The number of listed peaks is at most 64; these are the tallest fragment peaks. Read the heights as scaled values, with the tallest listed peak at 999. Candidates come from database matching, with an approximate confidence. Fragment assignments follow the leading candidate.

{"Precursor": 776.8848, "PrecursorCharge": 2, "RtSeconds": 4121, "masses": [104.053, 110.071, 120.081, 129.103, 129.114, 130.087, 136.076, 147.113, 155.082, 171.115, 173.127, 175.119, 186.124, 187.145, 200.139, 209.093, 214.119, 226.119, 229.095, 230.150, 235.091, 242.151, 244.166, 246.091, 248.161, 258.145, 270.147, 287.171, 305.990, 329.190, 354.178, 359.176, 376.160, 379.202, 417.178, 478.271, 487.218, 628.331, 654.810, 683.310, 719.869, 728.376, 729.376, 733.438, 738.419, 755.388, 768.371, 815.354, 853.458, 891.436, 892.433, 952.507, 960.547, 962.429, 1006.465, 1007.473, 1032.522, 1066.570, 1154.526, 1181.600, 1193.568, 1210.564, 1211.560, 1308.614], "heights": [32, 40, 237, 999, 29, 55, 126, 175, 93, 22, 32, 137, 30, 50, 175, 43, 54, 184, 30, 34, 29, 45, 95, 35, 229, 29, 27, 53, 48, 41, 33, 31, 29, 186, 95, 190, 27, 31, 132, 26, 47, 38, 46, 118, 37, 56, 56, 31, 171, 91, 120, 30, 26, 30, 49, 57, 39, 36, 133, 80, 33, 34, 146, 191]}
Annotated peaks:
y1 +K 147.113
y2 +T 248.161
y3 +M 379.202
y4 +V 478.271
y6 +FI 738.419
y7 +D 853.458
y8 +V 952.507
y9 +N 1066.570
y10 +D 1181.600
y12^2 +KE 719.869
b4 487.218
b7 +NVD 815.354
b8 +F 962.429
y1-H2O 129.103
y1-NH3 130.087
y2-H2O 230.150
b2-NH3 226.119
b3-H2O 354.178
b6-NH3 683.310
parent-NH3^2 768.371
imm M 104.053
imm F 120.081
Assignment: (+43.01)-AKEDNVDFIVMTK [probable, 85%]; or none of these [outside chance, 15%]
Chemical formula: C67H109N17O23S
Intensity explained: 51%
Cleavages seen: 11 of 12
Protein's organism: Clostridioides difficile
Observed mass: 1551.755 Da

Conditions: Source organism: Clostridioides difficile 630. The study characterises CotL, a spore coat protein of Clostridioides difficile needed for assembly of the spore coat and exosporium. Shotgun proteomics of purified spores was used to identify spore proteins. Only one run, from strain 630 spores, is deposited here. The digesting enzyme was trypsin. Mass spectrometer Q Exactive HF, fragmentation HCD.